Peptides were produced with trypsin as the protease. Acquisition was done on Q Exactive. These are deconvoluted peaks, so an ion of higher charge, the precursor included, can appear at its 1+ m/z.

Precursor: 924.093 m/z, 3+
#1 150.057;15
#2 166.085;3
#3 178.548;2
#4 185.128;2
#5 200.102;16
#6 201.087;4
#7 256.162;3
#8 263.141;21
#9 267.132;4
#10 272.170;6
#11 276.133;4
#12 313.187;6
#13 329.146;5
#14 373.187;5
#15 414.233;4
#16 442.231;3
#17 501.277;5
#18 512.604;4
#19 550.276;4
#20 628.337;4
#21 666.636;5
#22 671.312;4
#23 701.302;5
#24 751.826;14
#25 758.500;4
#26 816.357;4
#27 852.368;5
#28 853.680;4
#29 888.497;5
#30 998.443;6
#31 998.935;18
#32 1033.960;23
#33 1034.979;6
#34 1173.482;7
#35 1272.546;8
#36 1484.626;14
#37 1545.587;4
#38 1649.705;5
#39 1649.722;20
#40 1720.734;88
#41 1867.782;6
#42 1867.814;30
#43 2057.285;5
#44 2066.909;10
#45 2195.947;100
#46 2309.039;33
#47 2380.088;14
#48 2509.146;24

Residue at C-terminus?
Methionine, i.e. M.

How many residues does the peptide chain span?
A total of 24 residues.

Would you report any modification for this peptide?
No reportable modification.

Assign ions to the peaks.
y1	150.057
y2	263.141
b10	1173.482
b11	1272.546
b12++	701.302
b13++	751.826
b14	1649.705
b15	1720.734
b16	1867.814
b17++	998.443
b18	2066.909
b18++	1033.960
b19	2195.947
b20	2309.039
b21	2380.088
y3-H2O	373.187
b13-H2O	1484.626
b14-H2O++	816.357
IA internal	185.128
QA internal	200.102
AE internal	201.087
FQ internal	276.133
IAQ internal	313.187
QAE internal	329.146
QAEI internal	442.231

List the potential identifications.
PEEVHHGEEEVETFAFQAEIAQLM
Confidence: 0.98

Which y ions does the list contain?
y1 and y2.